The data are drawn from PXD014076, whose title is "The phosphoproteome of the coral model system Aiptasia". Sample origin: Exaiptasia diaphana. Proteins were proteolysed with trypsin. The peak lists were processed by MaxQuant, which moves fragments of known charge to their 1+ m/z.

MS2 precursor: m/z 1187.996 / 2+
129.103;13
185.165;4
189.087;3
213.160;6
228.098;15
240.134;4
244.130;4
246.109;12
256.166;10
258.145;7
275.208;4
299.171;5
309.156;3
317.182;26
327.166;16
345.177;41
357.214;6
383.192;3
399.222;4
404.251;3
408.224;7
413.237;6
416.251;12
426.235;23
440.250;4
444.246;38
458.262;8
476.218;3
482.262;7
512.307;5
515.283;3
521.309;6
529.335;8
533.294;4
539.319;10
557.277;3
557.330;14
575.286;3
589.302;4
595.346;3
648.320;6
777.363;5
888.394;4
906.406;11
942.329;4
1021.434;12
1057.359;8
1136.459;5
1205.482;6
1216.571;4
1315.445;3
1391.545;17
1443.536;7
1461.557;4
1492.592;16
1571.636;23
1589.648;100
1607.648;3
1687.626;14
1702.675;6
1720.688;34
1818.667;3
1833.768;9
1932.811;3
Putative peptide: STGVVIMPTGES(ph)DDEEDEEKK (98%)
Modified residues: phosphorylation on S12
Formula: C93H152N23O45PS
Theoretical neutral mass: 2373.9771 Da
Matched intensity: 78%
Taxon: Exaiptasia diaphana
Fragment assignments: 1589.648 is y14-98, 345.177 is b4, 444.246 is b5, 1720.688 is y15-98, 317.182 is a4, 426.235 is b5-18, 1391.545 is y12-98, 1492.592 is y13-98, 327.166 is b4-18, 228.098 is b3-18, 1687.626 is y14, 557.330 is b6, 129.103 is y1-18, 246.109 is b3, 1021.434 is y8, 416.251 is a5, 906.406 is y7, 539.319 is b6-18, 256.166 is internal GVV, 1833.768 is y16-98, 529.335 is a6, 258.145 is internal EK, 1205.482 is y10-98, 213.160 is internal VI, 357.214 is internal TGVV, 648.320 is y5, 777.363 is y6, 1136.459 is y9, 888.394 is y7-18, 275.208 is y2, 533.294 is y4, 240.134 is internal EK-18, 185.165 is internal VI-28, 189.087 is b2, 515.283 is y4-18, 404.251 is y3, 1818.667 is y15